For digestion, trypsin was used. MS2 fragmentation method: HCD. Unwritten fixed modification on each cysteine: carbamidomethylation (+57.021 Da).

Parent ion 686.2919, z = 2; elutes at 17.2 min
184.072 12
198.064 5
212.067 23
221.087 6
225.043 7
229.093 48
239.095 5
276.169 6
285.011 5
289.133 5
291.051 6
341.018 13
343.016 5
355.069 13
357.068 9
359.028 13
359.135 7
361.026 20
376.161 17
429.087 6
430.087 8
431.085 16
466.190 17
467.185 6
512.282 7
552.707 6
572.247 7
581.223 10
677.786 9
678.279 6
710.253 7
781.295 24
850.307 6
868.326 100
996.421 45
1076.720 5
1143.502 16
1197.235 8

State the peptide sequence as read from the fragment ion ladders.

For precursor m/z 686.2919 and charge 2+: neutral mass 1370.569 Da.

y ladder (C-terminus first), start = water + proton (19.018):
y(n) 466.190: +447.172 = an unread stretch
y(n) 581.223: +115.033 = D
y(n) 710.253: +129.030 = E
y(n) 781.295: +71.042 = A
y(n) 868.326: +87.031 = S
y(n) 996.421: +128.095 = K
y(n) 1143.502: +147.081 = F
Step from the final y ion to the whole peptide (MH+): 228.07 = tentatively M + P, or N + N, order unknown

b ladder, starting at 1.007 for a proton, read from the N-terminus:
b2 229.093: +228.086 = tentatively M + P, or N + N, order unknown
b3 376.161: +147.068 = F

Putting the steps together: (228.086 Da)FKSAED(447.172 Da). This is not a full sequence.

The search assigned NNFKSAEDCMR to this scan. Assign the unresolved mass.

The gap of 228.086 is NN, calculated 228.086.
The gap of 447.172 is C(cam)MR, calculated 447.172.
Total: 1370.571 Da calculated, 1370.569 Da from the precursor.

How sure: 0.99
Peak identities:
- 212.067: b2-NH3
- 229.093: b2
- 276.169: internal-FK
- 289.133: y2-NH3
- 359.135: b3-NH3
- 376.161: b3
- 466.190: y3
- 572.247: y9²⁺
- 581.223: y4
- 677.786: precursor-NH3²⁺
- 710.253: y5
- 781.295: y6
- 850.307: y7-H2O
- 868.326: y7
- 996.421: y8
- 1143.502: y9